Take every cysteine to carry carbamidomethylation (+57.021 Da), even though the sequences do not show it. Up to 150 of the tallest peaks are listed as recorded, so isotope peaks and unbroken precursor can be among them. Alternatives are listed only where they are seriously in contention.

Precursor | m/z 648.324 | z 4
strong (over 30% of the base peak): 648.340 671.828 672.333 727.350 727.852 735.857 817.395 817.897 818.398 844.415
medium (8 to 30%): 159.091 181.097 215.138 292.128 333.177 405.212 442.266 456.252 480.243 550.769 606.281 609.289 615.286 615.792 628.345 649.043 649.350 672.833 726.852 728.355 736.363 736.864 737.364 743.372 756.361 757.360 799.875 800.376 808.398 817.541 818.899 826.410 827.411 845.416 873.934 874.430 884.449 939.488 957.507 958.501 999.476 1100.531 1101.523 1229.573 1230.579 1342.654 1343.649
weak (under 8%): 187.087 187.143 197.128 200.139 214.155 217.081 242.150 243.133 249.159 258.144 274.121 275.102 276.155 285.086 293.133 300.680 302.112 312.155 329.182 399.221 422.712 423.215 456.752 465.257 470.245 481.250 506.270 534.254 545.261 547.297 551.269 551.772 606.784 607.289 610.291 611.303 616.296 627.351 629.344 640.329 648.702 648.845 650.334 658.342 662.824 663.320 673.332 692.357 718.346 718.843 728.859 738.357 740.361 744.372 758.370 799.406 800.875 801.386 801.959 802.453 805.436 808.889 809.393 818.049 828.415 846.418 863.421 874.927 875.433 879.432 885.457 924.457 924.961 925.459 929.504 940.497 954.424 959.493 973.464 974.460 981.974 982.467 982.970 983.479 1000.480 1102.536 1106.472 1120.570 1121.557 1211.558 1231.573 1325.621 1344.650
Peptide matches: {"AKELWDTLYQLETDKFEFGEK": "99%"}
Mods: none | Chemical formula: C120H176N26O38 | Share of listed intensity explained: 81% | From protein: Troponin T, fast skeletal muscle (Tnnt3, Q9QZ47) | Position in protein: 214-234 | Order taken from the database: A1-K2, E20-K21
Fragment matches: 817.395 [y13++]; 817.897 [y13++ 13C]; 727.350 [y12-NH3++]; 671.828 [y11++]; 727.852 [y12-NH3++ 13C]; 818.398 [y13++ 13C2]; 844.415 [b7]; 672.333 [y11++ 13C]; 735.857 [y12++]; 736.363 [y12++ 13C]; 292.128 [internal YQ]; 826.410 [b7-H2O]; 726.852 [y12-H2O++]; 957.507 [b8]; 1100.531 [y9]; 1342.654 [y11]; 1229.573 [y10]; 845.416 [b7 13C]; 756.361 [y6]; 480.243 [y4]; 615.286 [y10++]; 743.372 [b6]; 728.355 [y12-NH3++ 13C2]; 873.934 [y14++]; 818.899 [y13++ 13C3]; 874.430 [y14++ 13C]; 672.833 [y11++ 13C2]; 159.091 [immonium W]; 1343.649 [y11 13C]; 1230.579 [y10 13C]; 606.281 [y10-H2O++]; 884.449 [y7]; 550.769 [y9++]; 999.476 [y8]; 609.289 [y5]; 736.864 [y12++ 13C2]; 939.488 [b8-H2O]; 827.411 [b7-H2O 13C]; 333.177 [y3]; 808.398 [y13-H2O++]; 628.345 [b5]; 442.266 [b4]; 737.364 [y12++ 13C3]; 615.792 [y10++ 13C]; 215.138 [internal TL]; 405.212 [internal LYQ]; 757.360 [y6 13C]; 606.784 [y10-H2O++ 13C]; 924.961 [y15++ 13C]; 874.927 [y14++ 13C2]; 551.269 [y9++ 13C]; 1344.650 [y11 13C2]; 924.457 [y15++]; 744.372 [b6 13C]; 187.143 [internal TL-CO]; 200.139 [b2]; 809.393 [y13-NH3++ 13C]; 982.467 [y16++ 13C]; 885.457 [y7 13C]; 422.712 [b7++]; 616.296 [y10++ 13C2]; 243.133 [internal EL]; 925.459 [y15++ 13C2]; 981.974 [y16++]; 607.289 [y10-H2O++ 13C2]; 197.128 [internal TL-H2O]; 1000.480 [y8 13C]; 1120.570 [b9]; 846.418 [b7 13C2]; 545.261 [y13+++]; 673.332 [y11++ 13C3]; 481.250 [y4 13C]; 1231.573 [y10 13C2]; 940.497 [b8-H2O 13C]; 828.415 [b7-H2O 13C2]; 214.155 [internal QL-CO]; 329.182 [b3]; 293.133 [internal YQ 13C]; 738.357 [y6-H2O]; 258.144 [y2-H2O]; 1211.558 [y10-H2O]; 808.889 [y13-NH3++]; 312.155 [b3-NH3]; 534.254 [internal YQLE]; 982.970 [y16++ 13C2]; 423.215 [b7++ 13C]; 662.824 [y11-H2O++]; 875.433 [y14++ 13C3]; 302.112 [internal WD]; 728.859 [y12-NH3++ 13C3]; 983.479 [y16++ 13C3]; 629.344 [b5 13C]; 217.081 [internal DT]; 242.150 [internal QL]; 470.245 [b8-H2O++]; 929.504 [a8]; 663.320 [y11-H2O++ 13C]; 1325.621 [y11-NH3]; 276.155 [y2]; 551.772 [y9++ 13C2]; 610.291 [y5 13C]; 758.370 [y6 13C2]

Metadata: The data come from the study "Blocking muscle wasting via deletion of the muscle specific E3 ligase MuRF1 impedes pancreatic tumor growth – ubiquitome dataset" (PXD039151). The sample comes from Mus musculus. Sample conditions: material: tibialis anterior muscle (pooled); extract: diGly (K-ε-GG) ubiquitin remnant peptide enrichment. The peptides result from digestion with trypsin. Instrument: Orbitrap Fusion Lumos, HCD.